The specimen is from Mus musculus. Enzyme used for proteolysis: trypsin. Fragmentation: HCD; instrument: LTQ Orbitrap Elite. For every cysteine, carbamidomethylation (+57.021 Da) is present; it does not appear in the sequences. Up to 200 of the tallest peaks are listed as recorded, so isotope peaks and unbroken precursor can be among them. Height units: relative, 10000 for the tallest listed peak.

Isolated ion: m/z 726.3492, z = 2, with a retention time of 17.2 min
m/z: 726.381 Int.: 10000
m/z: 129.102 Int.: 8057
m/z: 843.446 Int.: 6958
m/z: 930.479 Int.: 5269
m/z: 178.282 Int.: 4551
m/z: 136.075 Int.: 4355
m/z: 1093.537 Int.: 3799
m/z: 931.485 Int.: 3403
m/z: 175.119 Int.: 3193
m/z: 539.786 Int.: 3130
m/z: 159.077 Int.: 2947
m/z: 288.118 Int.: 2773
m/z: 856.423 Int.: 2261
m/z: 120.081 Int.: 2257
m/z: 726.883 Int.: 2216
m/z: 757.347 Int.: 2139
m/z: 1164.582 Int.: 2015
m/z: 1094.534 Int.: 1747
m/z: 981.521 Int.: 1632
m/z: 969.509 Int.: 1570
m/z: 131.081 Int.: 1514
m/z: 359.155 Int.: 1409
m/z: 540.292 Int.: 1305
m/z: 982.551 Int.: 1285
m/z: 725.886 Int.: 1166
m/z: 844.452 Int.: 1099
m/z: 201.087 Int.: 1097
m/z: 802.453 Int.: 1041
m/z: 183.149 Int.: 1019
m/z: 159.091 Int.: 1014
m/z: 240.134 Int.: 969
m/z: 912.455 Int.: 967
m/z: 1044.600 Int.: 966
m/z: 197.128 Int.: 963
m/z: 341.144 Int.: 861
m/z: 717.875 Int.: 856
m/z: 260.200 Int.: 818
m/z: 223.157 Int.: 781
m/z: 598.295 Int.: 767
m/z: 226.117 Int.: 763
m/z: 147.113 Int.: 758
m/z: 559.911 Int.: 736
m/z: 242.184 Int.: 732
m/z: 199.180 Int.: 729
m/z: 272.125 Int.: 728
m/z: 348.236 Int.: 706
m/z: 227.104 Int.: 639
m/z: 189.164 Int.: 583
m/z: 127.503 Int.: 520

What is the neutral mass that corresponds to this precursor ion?
Neutral mass: 1450.684 Da; formula: (m/z − 1.00728) × 2.

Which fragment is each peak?
y1 +R: 175.119
y7: 843.446
y8 +S: 930.479
y9 +Y: 1093.537
y10 +A: 1164.582
b2 +SA: 159.077
b3 +E: 288.118
b4 +A: 359.155
b4-H2O: 341.144
a2: 131.081
int. PV: 197.128
int. AE: 201.087
int. AEA: 272.125
Imm-Y: 136.075
Imm-W: 159.091
y7 isotope: 844.452
y8 isotope: 931.485
y9 isotope: 1094.534

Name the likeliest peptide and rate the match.
SAEAYSPVANTWR
Confidence in the match: 99%